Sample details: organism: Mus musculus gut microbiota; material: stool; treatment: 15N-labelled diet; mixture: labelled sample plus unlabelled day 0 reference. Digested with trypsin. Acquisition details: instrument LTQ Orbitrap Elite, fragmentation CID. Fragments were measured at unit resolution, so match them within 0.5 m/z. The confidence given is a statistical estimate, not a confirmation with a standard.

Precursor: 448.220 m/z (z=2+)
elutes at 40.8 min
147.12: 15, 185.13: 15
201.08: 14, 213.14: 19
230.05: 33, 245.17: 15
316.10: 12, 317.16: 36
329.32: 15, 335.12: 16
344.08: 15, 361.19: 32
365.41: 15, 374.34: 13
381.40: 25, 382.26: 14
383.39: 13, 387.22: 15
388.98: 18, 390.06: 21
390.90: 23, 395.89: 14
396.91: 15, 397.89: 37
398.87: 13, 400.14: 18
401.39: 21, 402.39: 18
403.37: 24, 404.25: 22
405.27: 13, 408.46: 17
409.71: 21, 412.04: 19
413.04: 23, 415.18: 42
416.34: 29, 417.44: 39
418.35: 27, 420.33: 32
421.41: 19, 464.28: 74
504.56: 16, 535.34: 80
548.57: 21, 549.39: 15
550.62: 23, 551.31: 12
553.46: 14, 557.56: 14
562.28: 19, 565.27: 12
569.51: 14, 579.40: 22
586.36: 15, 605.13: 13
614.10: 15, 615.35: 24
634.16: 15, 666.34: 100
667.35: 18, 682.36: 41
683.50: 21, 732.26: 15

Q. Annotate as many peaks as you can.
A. 147.12 (y1 +K) | 317.16 (y3 +GL) | 464.28 (y4 +F) | 535.34 (y5 +A) | 666.34 (y6 +M) | 390.90 (y7(2+) +N) | 230.05 (b2 +DN) | 361.19 (b3 +M) | 213.14 (b2-NH3) | 344.08 (b3-NH3) | 732.26 (b7-NH3) | 667.35 (y6 isotope)

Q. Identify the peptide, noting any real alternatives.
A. DNMAFGLK [secure, 99%]

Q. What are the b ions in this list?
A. b2 and b3.

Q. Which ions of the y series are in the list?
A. y1, y3, y4, y5, y6 and y7.